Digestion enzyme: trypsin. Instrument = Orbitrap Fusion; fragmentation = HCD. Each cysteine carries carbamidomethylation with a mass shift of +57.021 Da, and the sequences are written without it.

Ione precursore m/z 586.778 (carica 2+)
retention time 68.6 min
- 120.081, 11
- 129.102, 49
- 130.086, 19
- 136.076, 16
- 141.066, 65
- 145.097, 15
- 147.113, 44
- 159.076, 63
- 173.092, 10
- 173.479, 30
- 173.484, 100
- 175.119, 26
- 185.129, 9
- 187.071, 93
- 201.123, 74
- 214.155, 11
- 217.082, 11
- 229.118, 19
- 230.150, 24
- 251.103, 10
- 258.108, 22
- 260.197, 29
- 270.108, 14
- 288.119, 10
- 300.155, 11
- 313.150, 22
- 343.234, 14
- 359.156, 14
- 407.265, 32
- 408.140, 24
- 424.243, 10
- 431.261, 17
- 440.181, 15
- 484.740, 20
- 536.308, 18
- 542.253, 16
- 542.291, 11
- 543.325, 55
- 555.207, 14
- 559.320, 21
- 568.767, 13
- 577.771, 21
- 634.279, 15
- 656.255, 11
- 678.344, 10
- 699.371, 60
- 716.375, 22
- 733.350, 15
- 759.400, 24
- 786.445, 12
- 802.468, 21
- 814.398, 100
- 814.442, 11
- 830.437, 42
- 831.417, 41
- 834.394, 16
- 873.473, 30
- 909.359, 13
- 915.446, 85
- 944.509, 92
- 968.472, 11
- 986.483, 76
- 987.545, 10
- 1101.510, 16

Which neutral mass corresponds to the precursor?
The expression (m/z − 1.00728) × 2 evaluates to 1171.541 Da.

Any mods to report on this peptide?
No modifications to list.

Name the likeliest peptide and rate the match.
- ADATDYEFIK [0.99]

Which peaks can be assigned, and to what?
| m/z | ion |
|---|---|
| 120.081 | immonium F |
| 129.102 | y(1)-H2O+ |
| 130.086 | y(1)-NH3+ |
| 136.076 | immonium Y |
| 145.097 | int. AT-CO |
| 147.113 | y(1)+ |
| 159.076 | a(2)+ |
| 173.092 | int. AT |
| 187.071 | b(2)+ |
| 217.082 | int. TD |
| 258.108 | b(3)+ |
| 260.197 | y(2)+ |
| 270.108 | int. DAT-H2O |
| 288.119 | int. DAT |
| 359.156 | b(4)+ |
| 407.265 | y(3)+ |
| 408.140 | int. DYE |
| 440.181 | int. YEF |
| 484.740 | y(8)-H2O++ |
| 536.308 | y(4)+ |
| 542.253 | y(9)-H2O++ |
| 555.207 | int. DYEF |
| 577.771 | p-H2O++ |
| 699.371 | y(5)+ |
| 814.398 | y(6)+ |
| 915.446 | y(7)+ |
| 968.472 | y(8)-H2O+ |
| 986.483 | y(8)+ |
| 1101.510 | y(9)+ |
Looks chimeric with: DLASNIQGNLK [z=2] - b(2)+ 229.118, b(3)+ 300.155, y(4)+ 431.261, y(5)+ 559.320, y(7)+ 786.445, y(8)+ 873.473